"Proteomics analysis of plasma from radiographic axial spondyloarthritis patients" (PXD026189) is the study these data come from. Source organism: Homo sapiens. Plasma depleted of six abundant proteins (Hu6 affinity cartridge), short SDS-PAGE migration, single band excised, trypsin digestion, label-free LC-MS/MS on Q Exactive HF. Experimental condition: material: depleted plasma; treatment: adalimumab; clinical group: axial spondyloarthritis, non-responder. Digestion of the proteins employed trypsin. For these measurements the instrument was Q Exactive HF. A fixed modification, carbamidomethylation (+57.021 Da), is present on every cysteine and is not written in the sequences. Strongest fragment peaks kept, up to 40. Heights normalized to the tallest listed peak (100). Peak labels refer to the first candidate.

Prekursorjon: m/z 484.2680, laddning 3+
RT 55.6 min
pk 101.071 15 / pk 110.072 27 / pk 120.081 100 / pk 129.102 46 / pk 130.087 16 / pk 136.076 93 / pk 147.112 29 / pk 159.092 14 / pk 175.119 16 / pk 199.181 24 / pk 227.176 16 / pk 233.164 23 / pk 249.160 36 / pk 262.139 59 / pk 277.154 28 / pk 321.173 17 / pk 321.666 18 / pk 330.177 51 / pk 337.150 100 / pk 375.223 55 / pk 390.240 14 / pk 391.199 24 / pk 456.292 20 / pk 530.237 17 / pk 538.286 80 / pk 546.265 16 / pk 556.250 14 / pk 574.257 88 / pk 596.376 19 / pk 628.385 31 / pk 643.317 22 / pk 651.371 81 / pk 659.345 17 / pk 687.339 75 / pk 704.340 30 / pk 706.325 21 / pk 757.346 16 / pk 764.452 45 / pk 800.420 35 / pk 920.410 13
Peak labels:
- y1, 147.11
- y2, 262.14
- y3, 375.22
- y4, 538.29
- y5, 651.37
- y6, 764.45
- b5, 574.26
- b6, 687.34
- b7, 800.42
- y1-H2O, 129.10
- y1-NH3, 130.09
- b5-H2O, 556.25
- a5, 546.27
- a6, 659.35
- int LI-CO, 199.18
- int LI, 227.18
- int IY-CO, 249.16
- int IY, 277.15
- int IIY, 390.24
- imm. Y, 136.08
Best match: SDRNTLIIYLDK, 0.99
Calculated monoisotopic mass: 1449.7827 Da
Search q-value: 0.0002
Neutral mass: 1449.782 Da
Order taken from the database: S1-T5